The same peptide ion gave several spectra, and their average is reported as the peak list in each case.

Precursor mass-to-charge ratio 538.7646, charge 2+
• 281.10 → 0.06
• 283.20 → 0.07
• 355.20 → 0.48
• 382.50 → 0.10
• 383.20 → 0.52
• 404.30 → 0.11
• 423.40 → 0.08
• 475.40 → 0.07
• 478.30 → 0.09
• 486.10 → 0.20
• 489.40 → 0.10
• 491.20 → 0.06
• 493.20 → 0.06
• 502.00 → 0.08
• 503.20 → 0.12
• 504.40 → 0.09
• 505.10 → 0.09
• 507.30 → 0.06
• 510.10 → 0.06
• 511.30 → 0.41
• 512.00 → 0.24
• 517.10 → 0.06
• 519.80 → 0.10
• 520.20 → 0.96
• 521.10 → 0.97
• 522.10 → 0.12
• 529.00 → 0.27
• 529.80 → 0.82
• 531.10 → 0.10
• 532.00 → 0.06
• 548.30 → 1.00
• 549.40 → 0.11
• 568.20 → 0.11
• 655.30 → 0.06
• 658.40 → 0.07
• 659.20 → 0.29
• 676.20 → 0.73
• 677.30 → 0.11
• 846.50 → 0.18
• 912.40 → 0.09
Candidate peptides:
* ETGIQGSEQK [high, 99%]
Modified residues: none
Intensity explained: 47%
Bond coverage: 5 of 9
Order taken from the database: E1-T2, G3-I4, E8-K10
Ions assigned: y(5) at 548.30, precursor-H2O^2 at 529.80, y(6) at 676.20, b(4)-H2O at 383.20, b(5)-H2O at 511.30, y(8) at 846.50, b(6)-H2O at 568.20, y(6) 13C at 677.30, y(5) 13C at 549.40, y(3) at 404.30, b(9)-H2O at 912.40, y(6)-H2O at 658.40, b(7)-H2O at 655.30, y(4) at 491.20

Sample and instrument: The sample originates from Schizosaccharomyces pombe. Ion dissociation was performed by CID. Fragment tolerance: 0.5 m/z.